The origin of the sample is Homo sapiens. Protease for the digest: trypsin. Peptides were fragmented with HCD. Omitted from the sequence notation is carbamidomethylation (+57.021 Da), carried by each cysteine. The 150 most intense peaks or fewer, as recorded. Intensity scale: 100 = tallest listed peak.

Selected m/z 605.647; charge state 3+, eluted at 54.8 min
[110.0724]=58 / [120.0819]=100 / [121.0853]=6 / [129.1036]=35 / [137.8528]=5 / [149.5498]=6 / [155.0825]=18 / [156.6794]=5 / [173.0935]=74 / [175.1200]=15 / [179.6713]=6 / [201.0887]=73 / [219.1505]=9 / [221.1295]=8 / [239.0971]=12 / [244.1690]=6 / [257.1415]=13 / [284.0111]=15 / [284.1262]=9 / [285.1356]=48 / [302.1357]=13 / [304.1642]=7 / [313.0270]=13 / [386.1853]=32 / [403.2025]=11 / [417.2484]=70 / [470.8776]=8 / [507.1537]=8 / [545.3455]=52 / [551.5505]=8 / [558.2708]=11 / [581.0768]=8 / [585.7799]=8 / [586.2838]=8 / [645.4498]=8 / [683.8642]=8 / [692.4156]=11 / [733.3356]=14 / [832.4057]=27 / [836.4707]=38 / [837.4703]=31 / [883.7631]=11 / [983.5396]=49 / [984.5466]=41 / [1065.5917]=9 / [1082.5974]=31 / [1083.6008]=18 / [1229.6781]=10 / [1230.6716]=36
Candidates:
* AETFHFVFGSFKLER	very strong
Share of listed intensity explained: 71%
Bond coverage: 11 of 14
Protein's organism: Homo sapiens
Precursor neutral mass: 1813.919 Da
Order not fixed by the main ion series: A1-E2, F4-H5, G9-S10
Identified fragments: 110.0724 [Imm-H], 120.0819 [Imm-F], 121.0853 [Imm-F iso1], 173.0935 [a2], 175.1200 [y1], 201.0887 [b2], 257.1415 [internal-FH-CO], 284.1262 [b3-H2O], 285.1356 [internal-FH], 302.1357 [b3], 304.1642 [y2], 386.1853 [internal-TFH], 417.2484 [y3], 545.3455 [y4], 692.4156 [y5], 733.3356 [b6], 832.4057 [b7], 836.4707 [y7], 837.4703 [y7 iso1], 983.5396 [y8], 984.5466 [y8 iso1], 1065.5917 [y9-NH3], 1229.6781 [y10]